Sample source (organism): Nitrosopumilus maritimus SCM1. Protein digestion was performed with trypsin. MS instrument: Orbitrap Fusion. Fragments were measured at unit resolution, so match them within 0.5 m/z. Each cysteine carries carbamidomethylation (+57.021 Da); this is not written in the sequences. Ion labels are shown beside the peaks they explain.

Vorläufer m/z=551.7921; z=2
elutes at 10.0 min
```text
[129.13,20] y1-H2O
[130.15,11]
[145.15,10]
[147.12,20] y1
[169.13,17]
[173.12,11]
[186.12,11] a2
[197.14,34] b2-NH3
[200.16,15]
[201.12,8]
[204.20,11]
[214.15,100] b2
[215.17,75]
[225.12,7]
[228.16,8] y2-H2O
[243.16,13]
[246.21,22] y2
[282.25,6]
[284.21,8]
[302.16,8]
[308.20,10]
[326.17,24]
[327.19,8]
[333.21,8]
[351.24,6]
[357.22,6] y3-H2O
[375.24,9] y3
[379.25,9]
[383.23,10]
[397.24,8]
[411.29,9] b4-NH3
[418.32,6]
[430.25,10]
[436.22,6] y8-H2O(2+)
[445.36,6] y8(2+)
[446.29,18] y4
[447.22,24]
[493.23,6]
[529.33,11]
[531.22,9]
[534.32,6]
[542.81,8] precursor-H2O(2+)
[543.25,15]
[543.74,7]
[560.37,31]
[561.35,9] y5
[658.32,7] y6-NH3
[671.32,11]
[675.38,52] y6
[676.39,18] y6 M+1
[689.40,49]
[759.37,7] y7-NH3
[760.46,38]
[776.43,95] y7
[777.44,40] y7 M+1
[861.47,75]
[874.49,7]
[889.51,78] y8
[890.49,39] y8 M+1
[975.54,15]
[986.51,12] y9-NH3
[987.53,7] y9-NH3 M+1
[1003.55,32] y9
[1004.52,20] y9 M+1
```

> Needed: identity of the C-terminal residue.
Lysine, K.

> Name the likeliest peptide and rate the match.
  VNLTNDAEVK (very high)